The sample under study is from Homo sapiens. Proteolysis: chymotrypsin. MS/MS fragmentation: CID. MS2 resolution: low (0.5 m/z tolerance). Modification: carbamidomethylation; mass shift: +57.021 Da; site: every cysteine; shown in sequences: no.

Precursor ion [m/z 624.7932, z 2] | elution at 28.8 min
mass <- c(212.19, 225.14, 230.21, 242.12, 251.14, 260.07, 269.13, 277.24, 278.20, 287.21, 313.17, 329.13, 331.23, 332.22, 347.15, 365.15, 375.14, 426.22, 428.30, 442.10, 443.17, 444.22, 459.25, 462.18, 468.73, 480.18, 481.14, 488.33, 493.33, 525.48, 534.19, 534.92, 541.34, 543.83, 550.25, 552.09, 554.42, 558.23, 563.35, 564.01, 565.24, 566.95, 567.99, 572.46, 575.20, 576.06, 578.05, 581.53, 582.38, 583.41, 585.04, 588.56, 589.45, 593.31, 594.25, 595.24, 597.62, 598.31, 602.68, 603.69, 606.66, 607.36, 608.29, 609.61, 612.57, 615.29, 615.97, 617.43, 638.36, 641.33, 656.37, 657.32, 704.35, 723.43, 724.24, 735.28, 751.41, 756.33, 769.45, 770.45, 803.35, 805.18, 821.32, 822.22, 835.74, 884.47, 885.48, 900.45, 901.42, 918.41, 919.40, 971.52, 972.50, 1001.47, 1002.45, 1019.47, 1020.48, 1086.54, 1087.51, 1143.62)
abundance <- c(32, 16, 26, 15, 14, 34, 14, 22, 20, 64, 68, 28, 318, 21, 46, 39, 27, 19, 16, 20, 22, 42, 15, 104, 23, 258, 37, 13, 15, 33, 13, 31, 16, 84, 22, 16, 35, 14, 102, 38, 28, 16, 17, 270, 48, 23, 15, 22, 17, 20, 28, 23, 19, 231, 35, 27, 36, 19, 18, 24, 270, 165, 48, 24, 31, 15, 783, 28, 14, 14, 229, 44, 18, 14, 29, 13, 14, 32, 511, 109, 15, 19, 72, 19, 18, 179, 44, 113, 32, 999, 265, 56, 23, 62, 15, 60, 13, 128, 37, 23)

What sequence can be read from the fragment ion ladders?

From precursor m/z 624.7932 and charge 2+, the neutral mass comes to 1247.572 Da.

y series | from C-terminus | start H2O + H+ (19.018):
y? 365.15: +346.13 = a gap (could be C(+57.02) + W, in either order)
y? 480.18: +115.03 = D
y? 593.31: +113.13 = L/I
y? 724.24: +130.93 = M
y? 821.32: +97.08 = P
y? 918.41: +97.09 = P
y? 1019.47: +101.06 = T
From the final y ion to the whole peptide (MH+): 229.11 = a gap (could be D + N, or K/Q + T, in either order)

b-ion ladder, read starting at the N-terminus, from a single proton (1.007):
b2 230.21: +229.20 = a gap (could be D + N, or K/Q + T, in either order)
b3 331.23: +101.02 = T
b? 656.37: +325.14 = a stretch of undetermined residues
b? 769.45: +113.08 = L/I
b? 884.47: +115.02 = D
b? 971.52: +87.05 = S
b? 1086.54: +115.02 = D
b? 1143.62: +57.08 = G
From the final b ion to the full peptide (MH+, water subtracted): 86.95 = S

These steps get as far as <229.20>TPPMLDSDGS, leaving the gaps open. Mass does not tell L from I, so L stands for either.

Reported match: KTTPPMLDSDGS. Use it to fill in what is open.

- KT: calculated 229.143, observed 229.20
Calculated mass 1247.570 Da; observed 1247.572 Da.

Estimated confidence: 99%
Fragment ions:
  365.15 y4
  480.18 y5
  593.31 y6
  724.24 y7
  821.32 y8
  918.41 y9
  1019.47 y10
  230.21 b2
  331.23 b3
  656.37 b6
  769.45 b7
  884.47 b8
  971.52 b9
  1086.54 b10
  543.83 b10++
  1143.62 b11
  572.46 b11++
  260.07 y3-H2O
  347.15 y4-H2O
  462.18 y5-H2O
  575.20 y6-H2O
  900.45 y9-H2O
  1001.47 y10-H2O
  212.19 b2-H2O
  313.17 b3-H2O
  563.35 b11-H2O++
  615.97 prec-H2O++
  481.14 y5 M+1
  576.06 y6-H2O M+1
  594.25 y6 M+1
  657.32 b6 M+1
  770.45 b7 M+1
  822.22 y8 M+1
  885.48 b8 M+1
  901.42 y9-H2O M+1
  919.40 y9 M+1
  972.50 b9 M+1
  1002.45 y10-H2O M+1
  1020.48 y10 M+1
  1087.51 b10 M+1